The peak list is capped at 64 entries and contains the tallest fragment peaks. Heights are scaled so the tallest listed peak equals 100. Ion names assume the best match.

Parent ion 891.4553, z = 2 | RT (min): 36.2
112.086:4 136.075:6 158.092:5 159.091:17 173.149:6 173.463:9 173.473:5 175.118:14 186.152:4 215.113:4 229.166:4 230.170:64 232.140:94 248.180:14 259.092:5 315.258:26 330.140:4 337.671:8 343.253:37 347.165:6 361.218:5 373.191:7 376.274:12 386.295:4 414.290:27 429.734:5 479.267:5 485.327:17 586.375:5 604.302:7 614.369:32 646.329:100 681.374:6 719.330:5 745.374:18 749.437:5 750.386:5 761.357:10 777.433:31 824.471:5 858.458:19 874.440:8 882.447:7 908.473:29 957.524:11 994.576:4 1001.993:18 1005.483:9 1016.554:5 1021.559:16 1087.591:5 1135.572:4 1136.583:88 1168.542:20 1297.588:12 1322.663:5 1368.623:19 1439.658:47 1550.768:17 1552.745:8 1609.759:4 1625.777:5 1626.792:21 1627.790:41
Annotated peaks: 112.086: imm. R-NH3; 136.075: imm. Y; 158.092: y1-NH3; 159.091: imm. W; 175.118: y1; 215.113: y2-NH3; 230.170: intact tag; 232.140: y2; 315.258: a1; 330.140: y3-NH3; 343.253: b1; 347.165: y3; 386.295: a2; 414.290: b2; 485.327: b3; 586.375: a4; 614.369: b4; 646.329: y5; 749.437: a5; 761.357: y6; 777.433: b5; 874.440: y7; 882.447: precursor-H2O^2+; 908.473: b6; 1005.483: y8; 1021.559: b7; 1136.583: b8; 1168.542: y9; 1297.588: y10; 1322.663: b9; 1368.623: y11; 1439.658: y12; 1550.768: b11
Best candidate: (tmt)-IAAEYMLDWLDGR
How sure: 99%
Molecular formula: C78[13C]4H125N18[15N]O23S; Calculated monoisotopic mass: 1780.9021 Da; Precursor error: -3.4 ppm; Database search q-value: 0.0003; Protein match: ADP-ribosylhydrolase ARH3 (CTHT_0064750, G0SG22); Protein's organism: Chaetomium thermophilum; Observed mass: 1780.896 Da; Order taken from the database: none

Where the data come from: The sample was sourced from Thermochaetoides thermophila. Sample details: strain: CGMCC 3.17990; material: mycelium; medium: CCM medium; time: 3 days growth; temperature: 30, 50 and 55 °C mixed in one TMT set; fraction: 6. The sample was digested using trypsin. Mass spectrometer Q Exactive Plus, fragmentation HCD.